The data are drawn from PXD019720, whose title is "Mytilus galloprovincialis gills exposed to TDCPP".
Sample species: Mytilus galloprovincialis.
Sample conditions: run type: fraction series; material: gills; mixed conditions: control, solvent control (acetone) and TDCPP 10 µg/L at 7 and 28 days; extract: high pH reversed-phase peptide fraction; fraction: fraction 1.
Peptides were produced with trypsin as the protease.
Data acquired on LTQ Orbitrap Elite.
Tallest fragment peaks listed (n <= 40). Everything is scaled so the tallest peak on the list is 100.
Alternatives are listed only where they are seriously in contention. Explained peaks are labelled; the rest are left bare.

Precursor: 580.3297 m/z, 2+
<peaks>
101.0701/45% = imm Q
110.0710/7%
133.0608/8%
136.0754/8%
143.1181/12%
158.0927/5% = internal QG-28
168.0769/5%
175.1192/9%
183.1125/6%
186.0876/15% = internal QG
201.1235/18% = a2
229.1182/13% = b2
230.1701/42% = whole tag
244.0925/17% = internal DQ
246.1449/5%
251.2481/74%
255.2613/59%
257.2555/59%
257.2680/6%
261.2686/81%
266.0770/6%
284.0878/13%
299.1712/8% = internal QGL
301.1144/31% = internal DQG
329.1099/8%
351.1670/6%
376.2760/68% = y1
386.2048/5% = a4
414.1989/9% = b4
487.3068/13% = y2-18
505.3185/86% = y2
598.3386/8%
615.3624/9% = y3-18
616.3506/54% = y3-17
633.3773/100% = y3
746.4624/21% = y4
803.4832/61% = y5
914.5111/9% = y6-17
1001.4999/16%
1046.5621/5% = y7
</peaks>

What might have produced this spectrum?
LDQGLQEK(+229.16), very high, 99%